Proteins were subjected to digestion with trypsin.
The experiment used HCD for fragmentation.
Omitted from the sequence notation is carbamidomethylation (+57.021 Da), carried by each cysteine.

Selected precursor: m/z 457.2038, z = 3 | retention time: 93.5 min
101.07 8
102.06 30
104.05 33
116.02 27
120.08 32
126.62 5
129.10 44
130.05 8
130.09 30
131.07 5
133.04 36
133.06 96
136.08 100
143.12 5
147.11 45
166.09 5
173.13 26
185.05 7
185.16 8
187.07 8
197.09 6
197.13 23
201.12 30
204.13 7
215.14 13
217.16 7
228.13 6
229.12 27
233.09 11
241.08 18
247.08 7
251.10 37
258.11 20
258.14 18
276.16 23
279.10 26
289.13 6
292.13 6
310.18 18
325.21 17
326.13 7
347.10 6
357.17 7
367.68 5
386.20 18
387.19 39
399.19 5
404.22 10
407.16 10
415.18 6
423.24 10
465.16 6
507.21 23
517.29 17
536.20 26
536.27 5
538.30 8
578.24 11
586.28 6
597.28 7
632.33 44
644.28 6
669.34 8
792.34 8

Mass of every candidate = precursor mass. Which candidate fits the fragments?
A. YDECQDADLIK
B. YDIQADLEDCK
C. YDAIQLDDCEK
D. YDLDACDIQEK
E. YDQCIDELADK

Option D.

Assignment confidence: 99%
Peak annotations:
101.07	imm. Q
102.06	imm. E
129.10	y_1-H2O
130.09	y_1-NH3
133.04	imm. C(cam)
136.08	imm. Y
147.11	y_1
251.10	a_2
258.14	y_2-H2O
276.16	y_2
279.10	b_2
347.10	int. DAC
357.17	int. DIQ
386.20	y_3-H2O
387.19	y_3-NH3
404.22	y_3
415.18	int. DLDA
507.21	b_4
517.29	y_4
578.24	b_5
632.33	y_5
792.34	y_6